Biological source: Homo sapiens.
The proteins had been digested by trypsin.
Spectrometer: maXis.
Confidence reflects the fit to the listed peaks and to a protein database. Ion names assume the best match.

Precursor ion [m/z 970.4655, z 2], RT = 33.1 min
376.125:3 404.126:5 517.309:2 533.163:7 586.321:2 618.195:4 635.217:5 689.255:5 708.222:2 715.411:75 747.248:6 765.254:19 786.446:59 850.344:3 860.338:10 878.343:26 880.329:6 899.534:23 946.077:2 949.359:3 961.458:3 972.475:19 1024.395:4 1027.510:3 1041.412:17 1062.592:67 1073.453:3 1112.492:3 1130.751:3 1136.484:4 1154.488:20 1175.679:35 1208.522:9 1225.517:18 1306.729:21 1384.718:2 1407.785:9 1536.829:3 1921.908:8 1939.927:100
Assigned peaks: 517.309 -> y5, 715.411 -> y7, 786.446 -> y8, 899.534 -> y9, 1062.592 -> y10, 1175.679 -> y11, 1306.729 -> y12, 1407.785 -> y13, 1536.829 -> y14, 404.126 -> b4, 533.163 -> b5, 765.254 -> b7, 878.343 -> b8, 1041.412 -> b9, 1154.488 -> b10, 1225.517 -> b11, 747.248 -> b7-H2O, 860.338 -> b8-H2O, 1024.395 -> b9-NH3, 1136.484 -> b10-H2O, 850.344 -> a8, 961.458 -> parent-H2O^2, 1939.927 -> parent
Hits:
#1 GC[Carbamidomethyl]GEQ[Deamidated]TMIYLAPTLAASR - 99%
Calculated monoisotopic mass: 1938.9179 Da
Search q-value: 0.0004
Neutral mass: 1938.916 Da
Order not shown by the fragments: G1-E4, P12-T13, L14-R18